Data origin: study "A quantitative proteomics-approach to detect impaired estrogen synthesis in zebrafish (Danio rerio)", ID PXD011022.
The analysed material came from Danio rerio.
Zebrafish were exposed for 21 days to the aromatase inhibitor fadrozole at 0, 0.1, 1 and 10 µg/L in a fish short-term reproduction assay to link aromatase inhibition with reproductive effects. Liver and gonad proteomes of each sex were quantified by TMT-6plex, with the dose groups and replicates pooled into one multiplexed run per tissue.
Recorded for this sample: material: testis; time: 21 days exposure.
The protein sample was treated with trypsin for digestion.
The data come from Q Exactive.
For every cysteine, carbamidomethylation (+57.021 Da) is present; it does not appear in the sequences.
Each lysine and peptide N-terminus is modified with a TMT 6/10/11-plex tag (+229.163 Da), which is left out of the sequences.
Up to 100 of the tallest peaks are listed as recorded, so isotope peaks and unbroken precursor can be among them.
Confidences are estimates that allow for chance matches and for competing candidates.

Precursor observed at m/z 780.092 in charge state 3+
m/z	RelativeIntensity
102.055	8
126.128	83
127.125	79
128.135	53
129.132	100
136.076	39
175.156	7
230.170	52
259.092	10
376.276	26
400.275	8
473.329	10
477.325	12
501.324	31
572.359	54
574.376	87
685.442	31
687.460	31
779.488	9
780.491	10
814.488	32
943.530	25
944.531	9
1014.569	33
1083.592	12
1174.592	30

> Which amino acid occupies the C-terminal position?
It is lysine (K).

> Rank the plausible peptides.
- TGLAIEEACYSQVIPTK [0.99]

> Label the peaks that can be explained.
102.055: imm E
126.128: tag reporter
127.125: tag reporter
128.135: tag reporter
129.132: tag reporter
136.076: imm Y
230.170: tag ion
259.092: internal EE
376.276: y1
473.329: a3
477.325: y2
501.324: b3
572.359: b4
574.376: y3
685.442: b5
687.460: y4
814.488: b6
943.530: b7
944.531: b7 iso1
1014.569: b8
1174.592: b9